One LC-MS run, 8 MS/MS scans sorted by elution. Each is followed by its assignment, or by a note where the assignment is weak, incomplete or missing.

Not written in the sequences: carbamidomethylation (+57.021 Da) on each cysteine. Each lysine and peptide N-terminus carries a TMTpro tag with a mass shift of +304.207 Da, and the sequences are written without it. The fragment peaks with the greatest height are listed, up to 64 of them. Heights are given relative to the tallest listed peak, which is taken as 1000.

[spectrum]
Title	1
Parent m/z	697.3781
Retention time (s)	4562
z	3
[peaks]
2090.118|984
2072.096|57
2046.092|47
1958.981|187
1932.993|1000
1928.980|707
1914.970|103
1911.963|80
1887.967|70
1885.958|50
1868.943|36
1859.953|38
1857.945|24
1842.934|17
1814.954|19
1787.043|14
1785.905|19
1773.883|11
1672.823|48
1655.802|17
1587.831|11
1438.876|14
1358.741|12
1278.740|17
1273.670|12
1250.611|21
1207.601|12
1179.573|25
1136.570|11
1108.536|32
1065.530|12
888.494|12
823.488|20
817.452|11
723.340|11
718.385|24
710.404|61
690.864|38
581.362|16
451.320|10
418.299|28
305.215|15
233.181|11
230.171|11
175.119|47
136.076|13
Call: none found

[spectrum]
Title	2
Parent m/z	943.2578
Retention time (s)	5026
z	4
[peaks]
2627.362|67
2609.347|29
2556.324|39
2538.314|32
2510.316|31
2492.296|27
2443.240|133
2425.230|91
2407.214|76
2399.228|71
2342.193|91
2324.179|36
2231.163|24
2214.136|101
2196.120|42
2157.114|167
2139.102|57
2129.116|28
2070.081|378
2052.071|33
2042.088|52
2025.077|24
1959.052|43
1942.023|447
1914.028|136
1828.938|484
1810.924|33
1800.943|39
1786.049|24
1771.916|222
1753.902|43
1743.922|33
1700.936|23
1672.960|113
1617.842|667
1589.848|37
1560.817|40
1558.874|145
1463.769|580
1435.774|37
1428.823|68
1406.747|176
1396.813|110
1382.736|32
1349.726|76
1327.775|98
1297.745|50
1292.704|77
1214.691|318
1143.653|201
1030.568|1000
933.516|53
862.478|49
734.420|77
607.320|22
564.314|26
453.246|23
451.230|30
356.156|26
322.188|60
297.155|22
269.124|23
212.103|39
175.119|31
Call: QTVNR[+14.0157]GGGGFGGGPGPGGLQSGQTIALPAQGLIEFR [likely]
Fragment ions:
1030.568 → y9
1617.842 → b15
1463.769 → b13
1828.938 → b18
1942.023 → b19
2070.081 → b20
1214.691 → y11
1771.916 → b17
1143.653 → y10
1406.747 → b12
2157.114 → b21
1914.028 → a19
2443.240 → b24
2214.136 → b22
1327.775 → y12
2342.193 → b23
2425.230 → b24-H2O
1292.704 → b10
734.420 → y6
1349.726 → b11
1428.823 → y13
2627.362 → b26
322.188 → y2
2139.102 → b21-H2O
933.516 → y8
2042.088 → a20
862.478 → y7
1753.902 → b17-H2O
2196.120 → b22-H2O
1560.817 → b14
1800.943 → a18
212.103 → internal GGP
2556.324 → b25
1435.774 → a13
1589.848 → a15
2324.179 → b23-H2O
1810.924 → b18-H2O
2052.071 → b20-H2O
1743.922 → a17
2538.314 → b25-H2O
175.119 → y1
451.230 → y3
2609.347 → b26-H2O
2129.116 → a21
564.314 → y4
269.124 → internal GGGP
1700.936 → y16
453.246 → internal PGGLQ
297.155 → internal PAQ

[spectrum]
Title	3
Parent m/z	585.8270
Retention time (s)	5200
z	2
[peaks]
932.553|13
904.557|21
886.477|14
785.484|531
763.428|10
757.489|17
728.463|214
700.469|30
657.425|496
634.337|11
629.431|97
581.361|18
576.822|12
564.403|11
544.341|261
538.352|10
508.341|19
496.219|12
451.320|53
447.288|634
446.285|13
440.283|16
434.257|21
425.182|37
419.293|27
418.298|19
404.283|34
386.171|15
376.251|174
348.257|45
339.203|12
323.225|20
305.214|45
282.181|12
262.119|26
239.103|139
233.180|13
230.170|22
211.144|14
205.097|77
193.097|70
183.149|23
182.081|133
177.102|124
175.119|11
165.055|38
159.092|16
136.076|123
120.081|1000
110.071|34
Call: AAPLAGFGY [near certain]
Mass error: -0.9 ppm; Cleavages seen: 8 of 8; Cleavage: one end was not made by the enzyme; Residues whose order the peaks leave open: none
Fragment ions:
120.081 → immonium F
447.288 → b2
785.484 → b6
657.425 → b4
544.341 → b3
728.463 → b5
376.251 → b1
239.103 → y2
182.081 → y1
177.102 → internal GF-CO
136.076 → immonium Y
629.431 → a4
205.097 → internal GF
305.214 → whole tag
348.257 → a1
425.182 → y4-H2O
700.469 → a5
419.293 → a2
262.119 → internal GFG
183.149 → internal PL-CO
904.557 → a7
757.489 → a6
386.171 → y3
211.144 → internal PL
932.553 → b7
339.203 → internal PLAG
576.822 → precursor-H2O++
282.181 → internal APL

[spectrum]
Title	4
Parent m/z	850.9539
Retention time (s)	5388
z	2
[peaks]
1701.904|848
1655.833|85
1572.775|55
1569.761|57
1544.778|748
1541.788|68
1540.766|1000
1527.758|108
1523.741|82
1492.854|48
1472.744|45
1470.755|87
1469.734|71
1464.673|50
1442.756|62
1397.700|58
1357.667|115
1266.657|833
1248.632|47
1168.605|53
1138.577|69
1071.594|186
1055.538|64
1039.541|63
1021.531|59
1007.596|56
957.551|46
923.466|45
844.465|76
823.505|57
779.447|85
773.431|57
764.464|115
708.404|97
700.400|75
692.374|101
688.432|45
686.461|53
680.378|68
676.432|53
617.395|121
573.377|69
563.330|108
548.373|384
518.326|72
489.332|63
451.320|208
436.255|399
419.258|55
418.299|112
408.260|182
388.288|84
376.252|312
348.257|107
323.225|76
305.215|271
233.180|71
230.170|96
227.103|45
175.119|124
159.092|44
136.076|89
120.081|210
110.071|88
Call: MPFVTEELFQR [very likely]
Mass error: +0.3 ppm; Cleavages seen: 7 of 10; Cleavage: one end was not made by the enzyme; Residues whose order the peaks leave open: T5-E6, L8-Q10
Fragment ions:
436.255 → b1
305.215 → whole tag
120.081 → immonium F
408.260 → a1
175.119 → y1
563.330 → y4
692.374 → y5
779.447 → b4
1138.577 → b7
680.378 → b3
1021.531 → y8
1168.605 → y9
1248.632 → y10-NH3

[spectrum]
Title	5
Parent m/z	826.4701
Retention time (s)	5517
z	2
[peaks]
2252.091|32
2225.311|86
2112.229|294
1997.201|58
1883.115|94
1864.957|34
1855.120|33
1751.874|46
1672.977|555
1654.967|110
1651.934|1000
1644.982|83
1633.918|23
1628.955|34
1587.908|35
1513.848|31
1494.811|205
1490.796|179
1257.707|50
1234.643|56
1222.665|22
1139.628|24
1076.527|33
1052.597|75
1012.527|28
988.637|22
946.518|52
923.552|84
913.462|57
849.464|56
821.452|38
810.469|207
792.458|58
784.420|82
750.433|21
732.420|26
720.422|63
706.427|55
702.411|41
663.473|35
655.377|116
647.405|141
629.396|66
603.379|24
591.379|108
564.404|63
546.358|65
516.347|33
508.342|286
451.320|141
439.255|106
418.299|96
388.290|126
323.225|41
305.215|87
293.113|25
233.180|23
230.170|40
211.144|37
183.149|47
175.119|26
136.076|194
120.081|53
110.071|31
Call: LGLQN[+0.9840]DLFSLAR [toss-up]; or LGLQ[+0.9840]NDLFSLAR [long shot]
These differ only in where the modification sits.
Fragment ions (best match):
1651.934 → precursor
418.299 → b1
305.215 → whole tag
1234.643 → y11
706.427 → y6
120.081 → immonium F
946.518 → b6
821.452 → y7
175.119 → y1

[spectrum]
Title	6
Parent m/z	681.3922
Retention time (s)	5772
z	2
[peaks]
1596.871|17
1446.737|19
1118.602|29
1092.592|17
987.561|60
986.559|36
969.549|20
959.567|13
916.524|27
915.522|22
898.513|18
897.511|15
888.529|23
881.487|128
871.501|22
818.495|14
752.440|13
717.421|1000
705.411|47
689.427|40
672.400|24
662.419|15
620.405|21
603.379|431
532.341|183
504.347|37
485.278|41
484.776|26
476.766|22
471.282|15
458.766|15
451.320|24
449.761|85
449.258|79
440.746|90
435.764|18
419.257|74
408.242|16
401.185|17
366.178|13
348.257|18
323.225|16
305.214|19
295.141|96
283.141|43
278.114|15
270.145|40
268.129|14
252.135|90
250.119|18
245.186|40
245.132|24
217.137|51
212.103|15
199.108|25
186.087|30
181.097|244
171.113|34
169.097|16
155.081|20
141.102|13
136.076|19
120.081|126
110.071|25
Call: NIANPTAMLL [near certain]
Mass error: -0.8 ppm; Cleavages seen: 7 of 9; Cleavage: one end was not made by the enzyme; Residues whose order the peaks leave open: P5-T6
Fragment ions:
717.421 → b4
603.379 → b3
181.097 → internal PT-H2O
532.341 → b2
252.135 → internal PTA-H2O
419.257 → b1
217.137 → internal ML-CO
283.141 → internal ANP
689.427 → a4
270.145 → internal PTA
245.186 → y2
504.347 → a2
986.559 → b7
171.113 → internal PT-CO
186.087 → internal AN
199.108 → internal PT
245.132 → internal ML
915.522 → b6
305.214 → whole tag
401.185 → internal PTAM
212.103 → internal NP
897.511 → b6-H2O

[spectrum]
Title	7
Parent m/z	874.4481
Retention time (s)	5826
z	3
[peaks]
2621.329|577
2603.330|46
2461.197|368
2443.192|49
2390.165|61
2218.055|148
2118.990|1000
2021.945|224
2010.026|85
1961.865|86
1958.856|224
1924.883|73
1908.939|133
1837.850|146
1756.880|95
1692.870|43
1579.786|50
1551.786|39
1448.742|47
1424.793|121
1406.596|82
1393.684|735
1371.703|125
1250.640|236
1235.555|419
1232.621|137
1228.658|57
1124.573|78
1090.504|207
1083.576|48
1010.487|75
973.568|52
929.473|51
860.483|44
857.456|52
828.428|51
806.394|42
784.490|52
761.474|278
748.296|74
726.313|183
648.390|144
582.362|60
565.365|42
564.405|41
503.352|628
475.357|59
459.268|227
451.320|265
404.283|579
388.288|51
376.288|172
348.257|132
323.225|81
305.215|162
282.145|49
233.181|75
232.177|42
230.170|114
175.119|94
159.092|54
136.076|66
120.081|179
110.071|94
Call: VVPPSPMTDPTMLTDMMK, carrying a sodium ion in place of a proton (+21.982 Da) at an undetermined site [very likely]
Fragment ions:
2118.990 → y16
503.352 → b2
404.283 → b1
2621.329 → precursor
451.320 → y1
1250.640 → b9
2021.945 → y15
376.288 → a1
305.215 → whole tag
2218.055 → y17
1837.850 → y13
1232.621 → b9-H2O
1908.939 → b15
1371.703 → y9
1924.883 → y14
582.362 → y2
475.357 → a2
784.490 → b5
828.428 → y4
929.473 → y5
1579.786 → b12
282.145 → internal PPS
1448.742 → b11
1692.870 → b13
1551.786 → a12

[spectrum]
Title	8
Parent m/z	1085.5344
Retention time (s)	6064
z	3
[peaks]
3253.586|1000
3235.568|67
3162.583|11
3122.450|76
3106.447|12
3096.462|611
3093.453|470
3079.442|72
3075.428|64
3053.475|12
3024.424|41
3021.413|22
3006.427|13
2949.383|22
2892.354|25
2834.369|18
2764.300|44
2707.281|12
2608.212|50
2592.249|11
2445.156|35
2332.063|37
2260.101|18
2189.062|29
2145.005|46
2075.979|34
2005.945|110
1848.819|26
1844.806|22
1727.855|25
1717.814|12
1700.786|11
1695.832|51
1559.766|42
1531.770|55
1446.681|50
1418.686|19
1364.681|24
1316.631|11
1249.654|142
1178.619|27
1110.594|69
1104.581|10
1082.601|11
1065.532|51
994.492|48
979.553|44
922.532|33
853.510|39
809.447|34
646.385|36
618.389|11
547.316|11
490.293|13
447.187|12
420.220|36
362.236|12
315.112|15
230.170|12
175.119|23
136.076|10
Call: unknown

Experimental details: Organism(s): Rattus norvegicus. Experimental condition: material: hippocampus; time: aged (70 weeks old at start); tmt mix: ethanol gavage and water gavage rats; fraction: 9. The proteins had been digested by trypsin. The instrument in this experiment was Q Exactive HF.